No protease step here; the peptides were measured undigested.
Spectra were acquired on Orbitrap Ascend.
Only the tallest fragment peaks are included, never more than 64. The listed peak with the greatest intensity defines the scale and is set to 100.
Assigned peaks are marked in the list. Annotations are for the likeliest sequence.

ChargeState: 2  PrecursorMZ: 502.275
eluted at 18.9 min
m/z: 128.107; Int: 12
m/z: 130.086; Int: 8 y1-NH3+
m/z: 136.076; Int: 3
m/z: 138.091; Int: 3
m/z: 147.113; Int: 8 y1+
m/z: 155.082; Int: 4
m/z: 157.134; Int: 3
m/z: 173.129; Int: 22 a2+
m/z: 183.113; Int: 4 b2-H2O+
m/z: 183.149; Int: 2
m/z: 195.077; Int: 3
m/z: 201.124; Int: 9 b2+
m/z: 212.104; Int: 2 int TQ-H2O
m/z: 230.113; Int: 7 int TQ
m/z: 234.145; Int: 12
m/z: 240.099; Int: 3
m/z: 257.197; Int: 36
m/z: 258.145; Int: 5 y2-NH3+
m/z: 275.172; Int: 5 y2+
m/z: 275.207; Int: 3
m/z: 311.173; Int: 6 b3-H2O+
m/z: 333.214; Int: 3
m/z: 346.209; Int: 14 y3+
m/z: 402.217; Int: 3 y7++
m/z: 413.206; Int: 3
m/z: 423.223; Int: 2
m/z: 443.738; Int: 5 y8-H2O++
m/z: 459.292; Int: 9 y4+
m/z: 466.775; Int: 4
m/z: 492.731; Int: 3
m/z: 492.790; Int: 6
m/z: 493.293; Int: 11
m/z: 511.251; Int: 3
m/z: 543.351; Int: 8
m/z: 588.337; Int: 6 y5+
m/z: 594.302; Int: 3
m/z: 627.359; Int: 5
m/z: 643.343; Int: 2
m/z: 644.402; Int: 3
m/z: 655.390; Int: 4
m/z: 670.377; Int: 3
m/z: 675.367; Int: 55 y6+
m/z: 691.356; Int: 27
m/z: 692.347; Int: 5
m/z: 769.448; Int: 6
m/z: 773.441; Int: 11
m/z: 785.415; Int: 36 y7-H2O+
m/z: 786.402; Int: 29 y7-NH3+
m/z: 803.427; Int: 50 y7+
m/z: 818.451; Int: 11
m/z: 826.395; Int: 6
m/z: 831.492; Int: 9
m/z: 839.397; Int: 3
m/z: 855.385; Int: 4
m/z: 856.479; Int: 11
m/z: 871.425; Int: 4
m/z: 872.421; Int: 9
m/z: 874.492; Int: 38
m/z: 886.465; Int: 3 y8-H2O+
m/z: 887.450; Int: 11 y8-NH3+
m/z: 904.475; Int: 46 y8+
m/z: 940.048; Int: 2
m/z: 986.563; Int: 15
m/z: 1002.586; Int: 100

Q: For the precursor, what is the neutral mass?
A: Neutral mass: 1002.535 Da; formula: (m/z − 1.00728) × 2.

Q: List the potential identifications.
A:
- VTQSEIAQK [99%]
Apparently also in the isolation window: KTETPIVSK/2 at m/z 501.80, with y2+ 234.145, y3+ 333.214, y5+ 543.351, y6+ 644.402, b6+ 670.377, b7+ 769.448, y7+ 773.441, b8+ 856.479, y8+ 874.492